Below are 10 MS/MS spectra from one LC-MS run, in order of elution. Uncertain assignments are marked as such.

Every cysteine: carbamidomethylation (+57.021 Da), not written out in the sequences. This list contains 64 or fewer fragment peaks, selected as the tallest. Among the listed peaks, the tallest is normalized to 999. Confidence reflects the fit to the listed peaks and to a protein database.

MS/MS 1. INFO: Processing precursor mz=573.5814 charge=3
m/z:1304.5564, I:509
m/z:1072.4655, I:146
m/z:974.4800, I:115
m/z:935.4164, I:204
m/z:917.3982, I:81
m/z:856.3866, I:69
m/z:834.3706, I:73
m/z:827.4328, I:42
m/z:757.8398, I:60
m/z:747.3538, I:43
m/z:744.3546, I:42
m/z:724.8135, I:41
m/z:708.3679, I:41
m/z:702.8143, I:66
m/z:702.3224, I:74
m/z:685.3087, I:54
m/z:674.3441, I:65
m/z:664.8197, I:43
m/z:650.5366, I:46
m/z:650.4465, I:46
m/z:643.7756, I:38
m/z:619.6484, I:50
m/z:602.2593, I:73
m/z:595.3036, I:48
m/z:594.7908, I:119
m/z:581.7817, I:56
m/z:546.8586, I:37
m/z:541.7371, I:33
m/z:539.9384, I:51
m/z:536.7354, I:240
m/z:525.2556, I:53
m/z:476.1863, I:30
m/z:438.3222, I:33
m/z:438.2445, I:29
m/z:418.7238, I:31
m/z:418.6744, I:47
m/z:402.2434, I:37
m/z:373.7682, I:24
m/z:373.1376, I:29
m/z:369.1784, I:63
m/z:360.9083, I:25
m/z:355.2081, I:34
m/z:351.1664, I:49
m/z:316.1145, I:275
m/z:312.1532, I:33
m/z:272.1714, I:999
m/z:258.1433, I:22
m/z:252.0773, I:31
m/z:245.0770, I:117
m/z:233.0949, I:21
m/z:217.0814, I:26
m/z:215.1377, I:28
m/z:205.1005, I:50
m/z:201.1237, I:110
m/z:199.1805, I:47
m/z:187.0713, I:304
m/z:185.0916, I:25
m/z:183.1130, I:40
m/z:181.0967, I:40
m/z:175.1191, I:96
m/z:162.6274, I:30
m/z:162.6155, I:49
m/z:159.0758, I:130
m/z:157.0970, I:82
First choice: ADEVTMSESSKTT[Phospho]PR (80%) or ADEVTMSESS[Phospho]KTTPR (10%) or ADEVTMSES[Phospho]SKTTPR (5%) or ADEVTMSESSKT[Phospho]TPR (5%)
Localization is not certain.
Observed mass: 1717.722 Da
Fragment matches, taking the likeliest candidate: 175.1191 (y1), 272.1714 (y2), 856.3866 (y7), 1072.4655 (y9), 536.7354 (y9++), 602.2593 (y10++), 1304.5564 (y11), 702.3224 (y12++), 187.0713 (b2), 316.1145 (b3), 355.2081 (y3-H3PO4), 974.4800 (y9-H3PO4), 643.7756 (y11-H2O++), 757.8398 (y13-H2O++), 159.0758 (a2), 183.1130 (internal-VT-H2O), 201.1237 (internal-VT), 205.1005 (internal-TM-CO), 217.0814 (internal-SE), 233.0949 (internal-TM), 245.0770 (internal-DE)

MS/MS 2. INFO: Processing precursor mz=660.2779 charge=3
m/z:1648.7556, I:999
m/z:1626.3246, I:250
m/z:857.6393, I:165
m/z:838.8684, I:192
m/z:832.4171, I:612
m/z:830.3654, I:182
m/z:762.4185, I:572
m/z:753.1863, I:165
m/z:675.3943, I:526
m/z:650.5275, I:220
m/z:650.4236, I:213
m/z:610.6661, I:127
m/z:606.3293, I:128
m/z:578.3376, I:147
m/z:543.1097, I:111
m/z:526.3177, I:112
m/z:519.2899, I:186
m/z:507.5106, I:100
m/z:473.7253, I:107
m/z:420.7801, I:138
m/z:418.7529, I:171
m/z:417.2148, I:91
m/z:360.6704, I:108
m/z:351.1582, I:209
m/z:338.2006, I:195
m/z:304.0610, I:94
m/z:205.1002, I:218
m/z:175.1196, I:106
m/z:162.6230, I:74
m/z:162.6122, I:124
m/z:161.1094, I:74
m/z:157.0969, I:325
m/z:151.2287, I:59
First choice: TMSNEQES[Phospho]TESPFQKR (50%) or TMSNEQEST[Phospho]ESPFQKR (15%) or TMS[Phospho]NEQESTESPFQKR (15%) or T[Phospho]MSNEQESTESPFQKR (5%)
Localization is not certain.
Observed mass: 1977.812 Da
Fragment matches, taking the likeliest candidate: 175.1196 (y1), 578.3376 (y4), 675.3943 (y5), 338.2006 (y5++), 762.4185 (y6), 830.3654 (y13++), 1648.7556 (y14-H3PO4), 205.1002 (a2)

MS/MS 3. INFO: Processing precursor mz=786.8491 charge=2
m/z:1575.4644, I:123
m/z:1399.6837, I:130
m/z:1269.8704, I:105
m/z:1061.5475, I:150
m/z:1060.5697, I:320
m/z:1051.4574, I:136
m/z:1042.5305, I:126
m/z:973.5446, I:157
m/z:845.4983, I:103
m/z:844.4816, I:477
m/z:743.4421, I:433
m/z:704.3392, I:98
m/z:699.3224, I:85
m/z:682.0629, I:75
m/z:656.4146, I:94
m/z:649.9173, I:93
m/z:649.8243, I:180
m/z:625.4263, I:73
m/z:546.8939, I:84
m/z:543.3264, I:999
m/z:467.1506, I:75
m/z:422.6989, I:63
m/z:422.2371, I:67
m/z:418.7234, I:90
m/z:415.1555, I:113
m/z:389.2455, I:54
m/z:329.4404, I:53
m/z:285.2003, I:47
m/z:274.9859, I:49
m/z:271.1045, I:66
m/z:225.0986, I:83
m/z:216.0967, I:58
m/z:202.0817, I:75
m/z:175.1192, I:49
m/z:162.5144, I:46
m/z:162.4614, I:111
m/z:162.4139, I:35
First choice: SNS[Phospho]GSSETSLPSLAR (60%) or SNSGS[Phospho]SETSLPSLAR (35%)
Localization is not certain.
Observed mass: 1571.684 Da
Fragment matches, taking the likeliest candidate: 175.1192 (y1), 543.3264 (y5), 656.4146 (y6), 743.4421 (y7), 844.4816 (y8), 973.5446 (y9), 1060.5697 (y10), 202.0817 (b2), 271.1045 (b3-H3PO4), 415.1555 (b5-H3PO4)

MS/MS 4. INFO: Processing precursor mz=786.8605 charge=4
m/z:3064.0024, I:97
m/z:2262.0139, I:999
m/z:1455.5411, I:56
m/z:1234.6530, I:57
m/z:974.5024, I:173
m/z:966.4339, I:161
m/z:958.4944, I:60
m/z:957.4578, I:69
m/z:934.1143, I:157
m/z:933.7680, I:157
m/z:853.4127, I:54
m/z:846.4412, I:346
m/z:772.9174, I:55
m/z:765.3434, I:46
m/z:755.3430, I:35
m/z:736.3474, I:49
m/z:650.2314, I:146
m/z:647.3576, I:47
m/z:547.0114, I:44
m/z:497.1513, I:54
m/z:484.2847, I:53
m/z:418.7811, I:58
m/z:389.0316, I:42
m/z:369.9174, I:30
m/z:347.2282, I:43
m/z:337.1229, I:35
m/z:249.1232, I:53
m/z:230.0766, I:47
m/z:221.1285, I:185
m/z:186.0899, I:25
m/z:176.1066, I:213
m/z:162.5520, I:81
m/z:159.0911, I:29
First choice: FTTS[Phospho]DSCDRIKDEFQFLQAQYHSLK (35%) or FTTSDS[Phospho]CDRIKDEFQFLQAQYHSLK (30%) or FTT[Phospho]SDSCDRIKDEFQFLQAQYHSLK (20%)
Localization is not certain.
Observed mass: 3143.413 Da
Fragment matches, taking the likeliest candidate: 347.2282 (y3), 484.2847 (y4), 647.3576 (y5), 846.4412 (y7), 974.5024 (y8), 1234.6530 (y10), 249.1232 (b2), 221.1285 (a2)

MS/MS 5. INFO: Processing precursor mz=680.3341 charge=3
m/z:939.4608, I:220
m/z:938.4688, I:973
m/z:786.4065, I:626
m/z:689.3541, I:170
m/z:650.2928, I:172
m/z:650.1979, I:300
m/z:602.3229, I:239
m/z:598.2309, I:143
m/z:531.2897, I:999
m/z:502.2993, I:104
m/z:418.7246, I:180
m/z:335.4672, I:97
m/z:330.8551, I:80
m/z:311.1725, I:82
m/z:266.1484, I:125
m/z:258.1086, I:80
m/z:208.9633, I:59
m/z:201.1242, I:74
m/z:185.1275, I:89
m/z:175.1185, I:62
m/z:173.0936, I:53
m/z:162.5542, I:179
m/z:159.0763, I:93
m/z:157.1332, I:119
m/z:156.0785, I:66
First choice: LAIQEMVSLTS[Phospho]PSAPASTR (60%) or LAIQEMVS[Phospho]LTSPSAPASTR (15%) or LAIQEMVSLT[Phospho]SPSAPASTR (15%)
Localization is not certain.
Observed mass: 2037.980 Da
Fragment matches, taking the likeliest candidate: 175.1185 (y1), 531.2897 (y5), 266.1484 (y5++), 602.3229 (y6), 689.3541 (y7), 786.4065 (y8), 185.1275 (b2), 157.1332 (a2), 159.0763 (internal-SA), 201.1242 (internal-SL), 258.1086 (internal-QE)

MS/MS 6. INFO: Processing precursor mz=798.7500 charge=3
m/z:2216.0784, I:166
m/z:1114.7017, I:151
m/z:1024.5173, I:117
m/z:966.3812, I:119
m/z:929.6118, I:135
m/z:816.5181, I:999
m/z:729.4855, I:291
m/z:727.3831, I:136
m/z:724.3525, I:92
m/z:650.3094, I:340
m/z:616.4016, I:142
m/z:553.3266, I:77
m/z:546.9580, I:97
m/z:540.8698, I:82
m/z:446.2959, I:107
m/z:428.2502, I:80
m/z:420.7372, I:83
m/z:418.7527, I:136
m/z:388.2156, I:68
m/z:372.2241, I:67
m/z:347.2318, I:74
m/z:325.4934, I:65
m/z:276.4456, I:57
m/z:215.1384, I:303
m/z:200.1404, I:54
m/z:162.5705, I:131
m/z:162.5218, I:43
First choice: AKEVAEVS[Phospho]PMSAANLSIAVVTVK (80%) or AKEVAEVSPMS[Phospho]AANLSIAVVTVK (5%)
Localization is not certain.
Observed mass: 2393.228 Da
Fragment matches, taking the likeliest candidate: 347.2318 (y3), 446.2959 (y4), 616.4016 (y6), 729.4855 (y7), 816.5181 (y8), 929.6118 (y9), 1114.7017 (y11), 200.1404 (b2), 428.2502 (b4), 1024.5173 (b20++), 215.1384 (y4-NH3++)

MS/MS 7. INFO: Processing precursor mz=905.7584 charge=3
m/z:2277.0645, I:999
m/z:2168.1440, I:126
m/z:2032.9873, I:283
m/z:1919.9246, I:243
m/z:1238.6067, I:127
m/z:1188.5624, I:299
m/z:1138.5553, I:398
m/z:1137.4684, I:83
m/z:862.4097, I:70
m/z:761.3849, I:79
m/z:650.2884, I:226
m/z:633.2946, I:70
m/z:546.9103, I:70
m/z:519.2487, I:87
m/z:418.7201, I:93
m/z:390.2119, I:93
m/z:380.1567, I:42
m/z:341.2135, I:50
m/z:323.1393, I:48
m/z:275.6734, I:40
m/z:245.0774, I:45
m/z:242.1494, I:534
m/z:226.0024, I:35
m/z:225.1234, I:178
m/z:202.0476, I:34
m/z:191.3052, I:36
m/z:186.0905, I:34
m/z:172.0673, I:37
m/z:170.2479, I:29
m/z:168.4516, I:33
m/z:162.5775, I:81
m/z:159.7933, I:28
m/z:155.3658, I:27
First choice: LQVDELS[Phospho]QDEQLVTFEKNEGWK (85%)
Monoisotopic mass: 2714.2477 Da; Observed mass: 2714.253 Da; Order taken from the database: L1-Q2, D4-V13, T14-E16, G20-K22
Fragment matches: 390.2119 (y3), 519.2487 (y4), 633.2946 (y5), 761.3849 (y6), 1138.5553 (y9), 242.1494 (b2), 341.2135 (b3), 1919.9246 (y16-H3PO4), 2032.9873 (y17-H3PO4), 2277.0645 (y19-H3PO4), 1188.5624 (y20-H3PO4++), 225.1234 (b2-NH3), 245.0774 (internal-DE)

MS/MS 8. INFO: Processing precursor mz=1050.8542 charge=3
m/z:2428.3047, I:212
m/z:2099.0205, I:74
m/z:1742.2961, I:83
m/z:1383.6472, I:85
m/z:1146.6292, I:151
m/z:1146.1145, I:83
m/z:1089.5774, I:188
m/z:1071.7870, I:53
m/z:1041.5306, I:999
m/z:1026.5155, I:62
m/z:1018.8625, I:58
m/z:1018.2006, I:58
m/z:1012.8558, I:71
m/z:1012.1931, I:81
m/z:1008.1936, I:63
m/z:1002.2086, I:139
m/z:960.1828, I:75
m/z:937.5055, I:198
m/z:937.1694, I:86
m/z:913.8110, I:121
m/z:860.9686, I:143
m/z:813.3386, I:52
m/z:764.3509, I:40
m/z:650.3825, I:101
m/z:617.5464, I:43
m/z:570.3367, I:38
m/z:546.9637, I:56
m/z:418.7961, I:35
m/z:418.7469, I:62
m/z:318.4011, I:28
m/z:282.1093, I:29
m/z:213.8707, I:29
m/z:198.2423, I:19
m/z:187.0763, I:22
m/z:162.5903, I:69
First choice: S[Phospho]SSAPNVHINTIEPVNIDDLIRDQGLPR (45%) or SSS[Phospho]APNVHINTIEPVNIDDLIRDQGLPR (25%) or SS[Phospho]SAPNVHINTIEPVNIDDLIRDQGLPR (15%)
Localization is not certain.
Observed mass: 3149.541 Da
Fragment matches, taking the likeliest candidate: 570.3367 (y5), 860.9686 (y15++), 1089.5774 (y19++), 1146.1145 (y20++), 2428.3047 (y21), 937.1694 (y25+++), 764.3509 (b14++), 1383.6472 (b25++), 937.5055 (y8-NH3), 2099.0205 (b20-H3PO4), 1018.2006 (parent-H3PO4+++)

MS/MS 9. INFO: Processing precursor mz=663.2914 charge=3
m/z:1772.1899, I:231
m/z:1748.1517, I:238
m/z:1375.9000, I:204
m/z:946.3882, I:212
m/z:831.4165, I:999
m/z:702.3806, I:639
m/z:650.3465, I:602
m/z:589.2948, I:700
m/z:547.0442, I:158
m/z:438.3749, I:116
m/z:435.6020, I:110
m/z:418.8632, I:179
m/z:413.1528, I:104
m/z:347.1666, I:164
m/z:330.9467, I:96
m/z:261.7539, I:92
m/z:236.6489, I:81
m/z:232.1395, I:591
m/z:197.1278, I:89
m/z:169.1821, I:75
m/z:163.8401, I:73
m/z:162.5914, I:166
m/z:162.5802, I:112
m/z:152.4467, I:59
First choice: [Acetyl]-S[Phospho]KSETEEMIEIEIDGR (35%) or [Acetyl]-SKS[Phospho]ETEEMIEIEIDGR (30%) or [Acetyl]-SKSET[Phospho]EEMIEIEIDGR (20%)
Localization is not certain.
Observed mass: 1986.852 Da
Fragment matches, taking the likeliest candidate: 232.1395 (y2), 347.1666 (y3), 589.2948 (y5), 702.3806 (y6), 831.4165 (y7), 946.3882 (b8-H3PO4)

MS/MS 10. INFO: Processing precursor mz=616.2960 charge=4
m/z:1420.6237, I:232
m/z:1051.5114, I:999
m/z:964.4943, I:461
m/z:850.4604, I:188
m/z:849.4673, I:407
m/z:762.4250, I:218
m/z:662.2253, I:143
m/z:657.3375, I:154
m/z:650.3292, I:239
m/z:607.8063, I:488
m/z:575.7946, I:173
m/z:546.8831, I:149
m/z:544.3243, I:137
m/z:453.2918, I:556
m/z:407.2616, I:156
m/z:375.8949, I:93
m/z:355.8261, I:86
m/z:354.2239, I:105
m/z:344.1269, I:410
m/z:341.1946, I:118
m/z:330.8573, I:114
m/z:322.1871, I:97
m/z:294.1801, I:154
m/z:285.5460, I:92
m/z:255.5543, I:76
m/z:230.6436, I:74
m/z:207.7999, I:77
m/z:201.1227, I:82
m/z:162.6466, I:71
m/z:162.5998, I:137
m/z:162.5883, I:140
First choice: RKS[Phospho]VPMDMSSLVSDSFAHLFK (95%)
Monoisotopic mass: 2461.1535 Da; Observed mass: 2461.155 Da; Order taken from the database: R1-L11, F16-A17, F20-K21
Fragment matches: 294.1801 (y2), 407.2616 (y3), 544.3243 (y4), 762.4250 (y6), 849.4673 (y7), 964.4943 (y8), 1051.5114 (y9), 575.7946 (y10++), 354.2239 (b3-H3PO4), 453.2918 (b4-H3PO4), 341.1946 (b6-H3PO4++), 607.8063 (b11-H3PO4++), 657.3375 (b12-H3PO4++), 201.1227 (internal-SL), 322.1871 (internal-AHL), 344.1269 (internal-PMD)

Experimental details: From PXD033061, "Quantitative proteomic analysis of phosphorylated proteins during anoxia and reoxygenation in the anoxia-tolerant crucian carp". Sample origin: Carassius carassius. The study asks how protein phosphorylation in the brain and liver of the anoxia-tolerant crucian carp changes during anoxia and reoxygenation. Fish were kept 5 days in normoxia, 5 days in anoxia, or 5 days in anoxia followed by 1 day of reoxygenation, and phosphopeptides were quantified label-free. This deposit holds only brain runs. Recorded for this sample: material: brain; extract: phosphopeptides (TiO2 enrichment). enzyme=trypsin. What were the spectra measured on? Q Exactive.